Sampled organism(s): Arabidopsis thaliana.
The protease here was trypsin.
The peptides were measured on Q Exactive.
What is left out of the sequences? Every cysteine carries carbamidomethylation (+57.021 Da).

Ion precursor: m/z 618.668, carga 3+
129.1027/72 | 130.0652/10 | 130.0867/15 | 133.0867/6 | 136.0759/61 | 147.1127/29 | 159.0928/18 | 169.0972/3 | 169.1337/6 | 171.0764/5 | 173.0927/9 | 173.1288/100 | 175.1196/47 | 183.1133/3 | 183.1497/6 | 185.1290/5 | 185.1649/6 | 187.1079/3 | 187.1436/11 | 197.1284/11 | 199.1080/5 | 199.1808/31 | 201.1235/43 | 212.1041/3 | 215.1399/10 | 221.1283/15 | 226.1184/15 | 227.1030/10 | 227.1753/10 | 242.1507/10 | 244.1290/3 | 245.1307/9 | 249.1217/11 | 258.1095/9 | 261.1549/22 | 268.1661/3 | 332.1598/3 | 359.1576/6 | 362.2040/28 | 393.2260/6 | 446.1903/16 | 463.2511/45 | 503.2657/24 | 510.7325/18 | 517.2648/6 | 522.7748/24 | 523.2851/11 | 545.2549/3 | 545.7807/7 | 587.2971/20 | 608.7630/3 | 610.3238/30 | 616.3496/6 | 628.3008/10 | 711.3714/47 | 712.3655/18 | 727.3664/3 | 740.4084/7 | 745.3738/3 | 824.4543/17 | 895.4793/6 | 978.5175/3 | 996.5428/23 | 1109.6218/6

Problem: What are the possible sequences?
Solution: SLSTQEVITALTFTTNK - 99%

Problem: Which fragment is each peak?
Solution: y1-H2O = 129.1027, y1-NH3 = 130.0867, y1 = 147.1127, y3-NH3++ = 173.0927, a2 = 173.1288, b2-H2O = 183.1133, internal AL = 185.1290, internal IT-CO = 187.1436, internal IT-H2O = 197.1284, b2 = 201.1235, internal IT = 215.1399, internal TF-CO = 221.1283, y2-NH3 = 244.1290, internal TF = 249.1217, internal QE = 258.1095, y2 = 261.1549, internal TQE = 359.1576, y3 = 362.2040, internal STQE = 446.1903, y4 = 463.2511, b5 = 517.2648, y5 = 610.3238, b6-H2O = 628.3008, y6 = 711.3714, b7-H2O = 727.3664, b7 = 745.3738, y7 = 824.4543, y8 = 895.4793, y9-H2O = 978.5175, y9 = 996.5428, y10 = 1109.6218

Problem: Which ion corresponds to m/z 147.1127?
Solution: m/z 147.1127 corresponds to y1, i.e. the last residue (K), charge 1+.

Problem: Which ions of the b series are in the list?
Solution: b2, b5 and b7.

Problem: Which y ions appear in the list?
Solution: y1, y2, y3, y4, y5, y6, y7, y8, y9 and y10.